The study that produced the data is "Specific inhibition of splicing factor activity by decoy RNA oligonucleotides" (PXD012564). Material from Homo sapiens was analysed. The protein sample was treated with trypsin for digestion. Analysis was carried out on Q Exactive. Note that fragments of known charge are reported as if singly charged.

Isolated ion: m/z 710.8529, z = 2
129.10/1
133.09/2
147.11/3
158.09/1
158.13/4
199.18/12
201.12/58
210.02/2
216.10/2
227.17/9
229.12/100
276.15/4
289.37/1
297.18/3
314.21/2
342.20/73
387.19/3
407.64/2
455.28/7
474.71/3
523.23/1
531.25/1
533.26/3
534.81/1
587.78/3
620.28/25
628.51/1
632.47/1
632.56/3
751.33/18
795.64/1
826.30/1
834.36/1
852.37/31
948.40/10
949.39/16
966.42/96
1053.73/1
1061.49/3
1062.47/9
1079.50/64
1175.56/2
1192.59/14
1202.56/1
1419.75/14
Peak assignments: [(229.12, "b2+"), (966.42, "y8+"), (342.20, "b3+"), (1079.50, "y9+"), (201.12, "a2+"), (852.37, "y7+"), (620.28, "y5+"), (751.33, "y6+"), (949.39, "y8-NH3+"), (1192.59, "y10+"), (199.18, "int. LL-CO"), (948.40, "y8-H2O+"), (1062.47, "y9-NH3+"), (227.17, "int. LL"), (455.28, "b4+"), (276.15, "y2+"), (474.71, "y8-H2O++"), (1061.49, "y9-H2O+"), (533.26, "y4+"), (387.19, "y3-H2O+"), (147.11, "y1+"), (216.10, "int. NT"), (1175.56, "y10-NH3+"), (314.21, "a3+"), (531.25, "y9-H2O++"), (129.10, "y1-H2O+"), (834.36, "y7-H2O+")]
Best match: DLLLNTMSQEEK 0.99
Modified residues: none
Calculated mass: 1419.6915 Da
Error: -0.2 ppm
Intensity explained: 93%
Bond coverage: 9 of 11
Protein's organism: Homo sapiens
Residues whose order the peaks leave open: D1-L2, Q9-E10